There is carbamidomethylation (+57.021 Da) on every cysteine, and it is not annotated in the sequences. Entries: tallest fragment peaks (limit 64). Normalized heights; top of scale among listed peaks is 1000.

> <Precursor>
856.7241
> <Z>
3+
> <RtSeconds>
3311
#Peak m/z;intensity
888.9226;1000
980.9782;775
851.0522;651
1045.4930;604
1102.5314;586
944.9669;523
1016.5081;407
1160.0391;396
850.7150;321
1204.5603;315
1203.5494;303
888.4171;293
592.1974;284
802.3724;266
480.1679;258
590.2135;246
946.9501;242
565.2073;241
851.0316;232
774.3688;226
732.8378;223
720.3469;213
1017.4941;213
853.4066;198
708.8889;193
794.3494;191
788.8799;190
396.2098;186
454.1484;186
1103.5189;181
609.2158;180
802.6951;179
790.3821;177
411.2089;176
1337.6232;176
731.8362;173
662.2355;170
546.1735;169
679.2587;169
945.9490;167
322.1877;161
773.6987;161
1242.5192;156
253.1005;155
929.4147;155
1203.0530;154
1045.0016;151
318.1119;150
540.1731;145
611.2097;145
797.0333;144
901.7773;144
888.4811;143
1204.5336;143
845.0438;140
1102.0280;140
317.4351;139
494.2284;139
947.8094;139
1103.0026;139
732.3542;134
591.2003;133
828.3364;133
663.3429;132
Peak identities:
m/z 322.1877: y2
m/z 732.3542: y13^2+
m/z 788.8799: y14^2+
m/z 853.4066: y15^2+
m/z 888.9226: y16^2+
m/z 980.9782: y18^2+
m/z 1016.5081: y19^2+
m/z 1045.0016: y20^2+
m/z 1102.5314: y21^2+
m/z 1203.0530: y23^2+
m/z 802.3724: y23^3+
m/z 480.1679: b4
m/z 679.2587: b7
m/z 590.2135: b6-18
m/z 591.2003: b6-17
m/z 662.2355: b7-17
m/z 850.7150: prec-18^3+
m/z 851.0522: prec-17^3+
m/z 1203.5494: y23^2+ 13C
What it could be:
#1 YSNDGAALAELEEQAASADKPN(+0.98)FR | 0.75
#2 YSNDGAALAELEEQ(+0.98)AASADKPNFR | 0.10

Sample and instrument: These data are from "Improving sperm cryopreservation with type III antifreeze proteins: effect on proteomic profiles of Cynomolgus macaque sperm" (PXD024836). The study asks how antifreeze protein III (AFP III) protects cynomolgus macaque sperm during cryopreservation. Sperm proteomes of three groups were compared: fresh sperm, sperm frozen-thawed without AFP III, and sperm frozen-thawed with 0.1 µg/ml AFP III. Experimental condition: organism: Macaca fascicularis; material: sperm. The digest was prepared with trypsin. Data acquired on timsTOF Pro.